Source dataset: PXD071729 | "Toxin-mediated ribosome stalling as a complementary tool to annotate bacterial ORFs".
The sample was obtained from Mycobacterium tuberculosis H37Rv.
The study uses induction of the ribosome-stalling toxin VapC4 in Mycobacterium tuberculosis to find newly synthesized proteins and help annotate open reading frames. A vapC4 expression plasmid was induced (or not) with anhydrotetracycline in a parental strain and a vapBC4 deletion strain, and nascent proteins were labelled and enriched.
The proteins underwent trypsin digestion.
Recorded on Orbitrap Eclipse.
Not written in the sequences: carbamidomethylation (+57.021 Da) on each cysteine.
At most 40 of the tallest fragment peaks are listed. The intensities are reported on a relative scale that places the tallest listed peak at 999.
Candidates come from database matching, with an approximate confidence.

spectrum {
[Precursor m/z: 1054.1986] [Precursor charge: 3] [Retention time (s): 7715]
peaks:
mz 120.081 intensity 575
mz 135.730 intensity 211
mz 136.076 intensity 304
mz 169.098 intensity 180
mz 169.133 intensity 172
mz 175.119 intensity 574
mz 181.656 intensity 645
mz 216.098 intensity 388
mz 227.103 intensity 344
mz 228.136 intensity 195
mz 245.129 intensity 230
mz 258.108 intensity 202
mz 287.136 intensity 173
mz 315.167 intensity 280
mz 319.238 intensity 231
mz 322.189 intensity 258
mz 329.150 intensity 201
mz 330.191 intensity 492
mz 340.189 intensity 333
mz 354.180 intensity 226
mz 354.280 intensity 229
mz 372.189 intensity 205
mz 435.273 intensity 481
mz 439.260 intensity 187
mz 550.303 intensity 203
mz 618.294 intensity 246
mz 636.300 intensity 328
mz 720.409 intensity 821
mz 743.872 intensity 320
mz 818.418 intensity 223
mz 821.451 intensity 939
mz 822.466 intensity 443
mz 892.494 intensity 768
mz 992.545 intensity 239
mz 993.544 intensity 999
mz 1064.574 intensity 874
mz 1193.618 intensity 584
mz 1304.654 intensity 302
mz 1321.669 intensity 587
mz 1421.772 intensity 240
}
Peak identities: imm F = 120.08; imm Y = 136.08; y1 = 175.12; b2 = 216.10; int. PE = 227.10; int. VQ = 228.14; int. QE = 258.11; b3 = 315.17; y2 = 322.19; int. PEI = 340.19; b4-H2O = 354.18; b4 = 372.19; y3 = 435.27; int. PEIV = 439.26; y4 = 550.30; b6-H2O = 618.29; b6 = 636.30; y6 = 720.41; y7 = 821.45; y8 = 892.49; y9 = 993.54; y10 = 1064.57; y11 = 1193.62; y12-NH3 = 1304.65; y12 = 1321.67
Interpretation: NTVGYTPYPEIVTSAFVQEATATGIDIFR
Match probability: 99%
Elemental formula: C144H218N34O46; Theoretical neutral mass: 3159.5764 Da; Matched intensity: 73%; Cleavages seen: 15 of 28; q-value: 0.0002; From protein: Pyruvate carboxylase (pca, I6YEU0); Residues: 608-636; Taxon: Mycobacterium tuberculosis; Observed mass: 3159.574 Da